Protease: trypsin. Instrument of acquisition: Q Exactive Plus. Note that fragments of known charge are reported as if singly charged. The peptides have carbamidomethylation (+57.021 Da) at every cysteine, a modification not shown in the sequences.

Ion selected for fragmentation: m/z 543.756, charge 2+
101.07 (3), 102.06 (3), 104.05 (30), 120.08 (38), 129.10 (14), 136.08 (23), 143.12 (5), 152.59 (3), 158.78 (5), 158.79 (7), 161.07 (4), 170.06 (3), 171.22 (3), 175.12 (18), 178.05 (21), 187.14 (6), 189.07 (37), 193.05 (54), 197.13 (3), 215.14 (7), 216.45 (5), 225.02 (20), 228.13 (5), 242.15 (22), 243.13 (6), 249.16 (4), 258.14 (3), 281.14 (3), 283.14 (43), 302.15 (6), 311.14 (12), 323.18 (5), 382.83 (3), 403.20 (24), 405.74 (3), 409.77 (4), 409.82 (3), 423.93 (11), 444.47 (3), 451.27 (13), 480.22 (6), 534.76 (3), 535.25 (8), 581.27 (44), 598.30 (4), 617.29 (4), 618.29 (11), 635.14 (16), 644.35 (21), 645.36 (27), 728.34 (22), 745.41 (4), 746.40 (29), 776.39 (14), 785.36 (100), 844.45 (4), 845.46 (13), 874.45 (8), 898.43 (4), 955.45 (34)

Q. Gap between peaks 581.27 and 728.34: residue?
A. A difference of 147.07 is observed; it matches phenylalanine (F), residue mass 147.07.

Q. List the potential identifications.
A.
1. MGLGFTSSMR: 99%

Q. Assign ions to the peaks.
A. 175.12 [y(1) +R], 480.22 [y(4) +SSM], 581.27 [y(5) +T], 728.34 [y(6) +F], 785.36 [y(7) +G], 898.43 [y(8) +L], 955.45 [y(9) +G], 189.07 [b(2) +MG], 302.15 [b(3) +L], 161.07 [a(2)], 535.25 [p-NH3++], 228.13 [internal GLG], 104.05 [imm(M)], 120.08 [imm(F)]

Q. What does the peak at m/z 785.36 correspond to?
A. m/z 785.36 is labelled y(7), which refers to the last 7 residues (GFTSSMR), charge 1+.

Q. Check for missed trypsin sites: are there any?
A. The peptide contains none.